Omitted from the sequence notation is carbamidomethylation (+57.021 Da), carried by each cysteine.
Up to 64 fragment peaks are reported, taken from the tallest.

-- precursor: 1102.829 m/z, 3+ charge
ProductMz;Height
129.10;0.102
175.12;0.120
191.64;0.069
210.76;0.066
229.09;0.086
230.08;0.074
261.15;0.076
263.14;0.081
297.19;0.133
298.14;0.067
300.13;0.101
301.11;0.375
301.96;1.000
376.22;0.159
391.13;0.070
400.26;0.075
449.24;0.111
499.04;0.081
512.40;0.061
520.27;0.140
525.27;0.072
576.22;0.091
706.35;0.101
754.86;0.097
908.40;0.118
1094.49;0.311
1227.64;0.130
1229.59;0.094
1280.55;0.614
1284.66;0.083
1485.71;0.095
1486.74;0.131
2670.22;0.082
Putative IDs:
* NDAM(+15.99)GADYPAKPM(+15.99)ALYATIWDASDWATSGGK: fairly confident, 90%
Mods: oxidation on M4 and oxidation on M13; Calculated mass: 3305.4645 Da; Bonds covered: 10 of 30; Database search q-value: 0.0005; Neutral mass: 3305.465 Da
Labelled peaks: y1-H2O (129.10); b2 (230.08); y3 (261.15); internal PAK (297.19); b3 (301.11); internal DAM(+15.99)G (391.13); y5 (449.24); y6 (520.27); b6 (576.22); y7 (706.35); y9 (908.40); y11 (1094.49); y12 (1280.55)

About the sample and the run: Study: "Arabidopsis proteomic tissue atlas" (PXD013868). In terms of species, the sample is from Arabidopsis thaliana. Sample conditions: strain: Columbia-0; genotype: wild type. Proteolytic enzyme: trypsin. Instrument used: Q Exactive HF. Fragmentation used: HCD.